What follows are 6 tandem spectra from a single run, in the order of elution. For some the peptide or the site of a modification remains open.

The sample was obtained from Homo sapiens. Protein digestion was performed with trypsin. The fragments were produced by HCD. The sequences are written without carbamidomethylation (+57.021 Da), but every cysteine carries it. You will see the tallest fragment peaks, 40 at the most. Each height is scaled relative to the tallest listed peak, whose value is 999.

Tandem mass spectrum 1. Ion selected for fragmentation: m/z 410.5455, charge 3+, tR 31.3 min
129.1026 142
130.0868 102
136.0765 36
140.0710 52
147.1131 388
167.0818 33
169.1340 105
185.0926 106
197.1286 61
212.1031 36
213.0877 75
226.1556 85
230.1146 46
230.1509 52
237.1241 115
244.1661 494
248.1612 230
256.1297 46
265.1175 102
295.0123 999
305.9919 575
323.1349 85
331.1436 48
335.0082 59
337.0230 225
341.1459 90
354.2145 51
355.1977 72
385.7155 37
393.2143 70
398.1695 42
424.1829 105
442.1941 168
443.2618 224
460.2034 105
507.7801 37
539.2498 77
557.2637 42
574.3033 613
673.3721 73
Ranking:
  ETQTPVMAQPK [0.99]
Assignments: 129.1026 is y1-H2O; 130.0868 is y1-NH3; 147.1131 is y1; 169.1340 is PV-CO internal; 197.1286 is PV internal; 212.1031 is TQ-H2O internal; 213.0877 is b2-H2O; 226.1556 is y2-H2O; 230.1146 is TQ internal; 244.1661 is y2; 331.1436 is MAQ internal; 341.1459 is b3-H2O; 354.2145 is y3-H2O; 355.1977 is y3-NH3; 385.7155 is y7^2; 442.1941 is b4-H2O; 443.2618 is y4; 460.2034 is b4; 539.2498 is b5-H2O; 557.2637 is b5; 574.3033 is y5; 673.3721 is y6

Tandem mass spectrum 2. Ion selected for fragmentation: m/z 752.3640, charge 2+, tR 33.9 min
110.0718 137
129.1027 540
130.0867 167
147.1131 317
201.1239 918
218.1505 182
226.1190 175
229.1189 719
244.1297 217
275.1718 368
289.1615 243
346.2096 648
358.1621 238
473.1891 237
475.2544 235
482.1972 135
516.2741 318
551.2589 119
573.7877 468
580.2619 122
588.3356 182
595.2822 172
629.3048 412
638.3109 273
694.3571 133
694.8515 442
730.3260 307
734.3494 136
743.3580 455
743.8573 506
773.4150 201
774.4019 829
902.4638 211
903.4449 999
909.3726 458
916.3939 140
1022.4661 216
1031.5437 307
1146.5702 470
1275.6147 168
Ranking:
  DLEDKEGEIQ(+0.98)AGAK [0.99]
Assignments: 129.1027 is y1-H2O; 130.0867 is y1-NH3; 147.1131 is y1; 201.1239 is a2; 218.1505 is y2; 229.1189 is b2; 244.1297 is DK internal; 275.1718 is y3; 346.2096 is y4; 358.1621 is b3; 473.1891 is b4; 475.2544 is y5; 516.2741 is y10^2; 573.7877 is y11^2; 588.3356 is y6; 629.3048 is y12-H2O^2; 638.3109 is y12^2; 694.8515 is y13^2; 730.3260 is b6; 743.3580 is prec-H2O^2; 743.8573 is prec-NH3^2; 774.4019 is y8; 903.4449 is y9; 916.3939 is b8; 1031.5437 is y10; 1146.5702 is y11; 1275.6147 is y12

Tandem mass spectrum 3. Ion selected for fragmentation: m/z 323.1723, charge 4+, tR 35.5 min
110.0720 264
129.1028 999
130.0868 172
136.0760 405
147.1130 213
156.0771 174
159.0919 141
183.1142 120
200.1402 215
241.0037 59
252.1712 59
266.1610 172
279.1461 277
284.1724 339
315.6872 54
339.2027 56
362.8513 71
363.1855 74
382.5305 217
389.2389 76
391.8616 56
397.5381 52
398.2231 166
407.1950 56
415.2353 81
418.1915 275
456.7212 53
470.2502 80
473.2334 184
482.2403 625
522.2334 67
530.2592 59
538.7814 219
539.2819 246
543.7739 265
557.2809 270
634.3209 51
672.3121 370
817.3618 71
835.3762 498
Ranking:
  VNLKYDSWHK [0.99]
Assignments: 110.0720 is imm(H); 129.1028 is y1-H2O; 130.0868 is y1-NH3; 136.0760 is imm(Y); 147.1130 is y1; 159.0919 is imm(W); 266.1610 is y2-H2O; 279.1461 is y4^2; 284.1724 is y2; 397.5381 is y9^3; 407.1950 is KYD internal; 418.1915 is y6^2; 470.2502 is y3; 473.2334 is y7-H2O^2; 482.2403 is y7^2; 538.7814 is y8^2; 539.2819 is y8^2 isotope; 557.2809 is y4; 672.3121 is y5; 817.3618 is y6-H2O; 835.3762 is y6

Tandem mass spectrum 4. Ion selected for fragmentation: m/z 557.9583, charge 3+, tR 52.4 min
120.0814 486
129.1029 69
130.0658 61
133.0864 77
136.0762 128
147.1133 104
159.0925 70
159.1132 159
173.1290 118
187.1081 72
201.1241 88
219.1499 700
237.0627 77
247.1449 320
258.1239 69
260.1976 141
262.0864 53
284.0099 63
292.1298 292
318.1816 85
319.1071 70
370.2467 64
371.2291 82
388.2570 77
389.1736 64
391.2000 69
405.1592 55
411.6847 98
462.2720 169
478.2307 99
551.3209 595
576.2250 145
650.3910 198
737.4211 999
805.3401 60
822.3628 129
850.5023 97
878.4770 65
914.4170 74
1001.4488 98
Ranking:
  FVAWM(+15.99)NGLSVYQIK [0.99]
Assignments: 120.0814 is imm(F); 129.1029 is y1-H2O; 136.0762 is imm(Y); 147.1133 is y1; 159.0925 is imm(W); 159.1132 is SV-CO internal; 173.1290 is LS-CO internal; 187.1081 is SV internal; 201.1241 is LS internal; 219.1499 is a2; 247.1449 is b2; 258.1239 is AW internal; 260.1976 is y2; 262.0864 is M(+15.99)N internal; 292.1298 is YQ internal; 318.1816 is b3; 319.1071 is M(+15.99)NG internal; 370.2467 is y3-H2O; 371.2291 is y3-NH3; 388.2570 is y3; 391.2000 is VYQ internal; 405.1592 is AWM(+15.99) internal; 478.2307 is SVYQ internal; 551.3209 is y4; 650.3910 is y5; 737.4211 is y6; 805.3401 is b7-NH3; 822.3628 is b7; 850.5023 is y7

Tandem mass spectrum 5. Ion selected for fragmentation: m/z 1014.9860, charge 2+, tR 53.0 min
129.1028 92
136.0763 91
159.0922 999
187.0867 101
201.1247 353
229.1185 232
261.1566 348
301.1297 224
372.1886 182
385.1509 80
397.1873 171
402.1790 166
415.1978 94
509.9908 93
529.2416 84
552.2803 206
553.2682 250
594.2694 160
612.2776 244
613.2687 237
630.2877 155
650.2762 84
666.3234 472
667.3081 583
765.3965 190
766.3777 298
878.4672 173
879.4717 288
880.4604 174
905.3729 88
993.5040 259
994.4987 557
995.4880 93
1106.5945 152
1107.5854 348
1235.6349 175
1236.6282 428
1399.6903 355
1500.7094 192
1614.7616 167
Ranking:
  EVWNTYELDLVN(+0.98)YQNK [0.65]
  EVWNTYELDLVNYQ(+0.98)NK [0.30]
Assignments under the best match: 129.1028 is y1-H2O; 136.0763 is imm(Y); 159.0922 is imm(W); 201.1247 is a2; 229.1185 is b2; 261.1566 is y2; 301.1297 is WN internal; 372.1886 is y3-NH3; 397.1873 is b3-H2O; 402.1790 is WNT internal; 415.1978 is b3; 529.2416 is b4; 552.2803 is y4; 612.2776 is b5-H2O; 613.2687 is b5-NH3; 630.2877 is b5; 650.2762 is y5-NH3; 667.3081 is y5; 766.3777 is y6; 879.4717 is y7; 905.3729 is b7-NH3; 994.4987 is y8; 1107.5854 is y9; 1236.6282 is y10; 1399.6903 is y11; 1500.7094 is y12; 1614.7616 is y13

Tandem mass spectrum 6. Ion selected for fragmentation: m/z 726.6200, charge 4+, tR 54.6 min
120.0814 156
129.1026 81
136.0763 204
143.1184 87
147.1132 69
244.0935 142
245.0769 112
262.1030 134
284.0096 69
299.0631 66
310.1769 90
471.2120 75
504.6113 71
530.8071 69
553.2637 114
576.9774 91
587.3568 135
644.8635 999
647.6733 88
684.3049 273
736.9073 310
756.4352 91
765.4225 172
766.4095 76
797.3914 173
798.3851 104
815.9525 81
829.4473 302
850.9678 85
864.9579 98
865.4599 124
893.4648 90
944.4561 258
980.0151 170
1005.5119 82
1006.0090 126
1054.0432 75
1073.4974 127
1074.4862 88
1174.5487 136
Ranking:
  RFNRYPLIIDPSGQATEFIMNEYK selected as M+1 [0.90]
Assignments: 120.0814 is imm(F); 129.1026 is y1-H2O; 136.0763 is imm(Y); 147.1132 is y1; 244.0935 is NE internal; 310.1769 is y2; 530.8071 is b8^2; 553.2637 is y4; 576.9774 is b15^3; 587.3568 is b9^2; 644.8635 is b10^2; 684.3049 is y5; 736.9073 is b12^2; 765.4225 is b13^2; 797.3914 is y6; 829.4473 is b14^2; 864.9579 is b15^2; 865.4599 is b15^2 isotope; 944.4561 is y7; 980.0151 is b17^2; 1073.4974 is y8; 1174.5487 is y9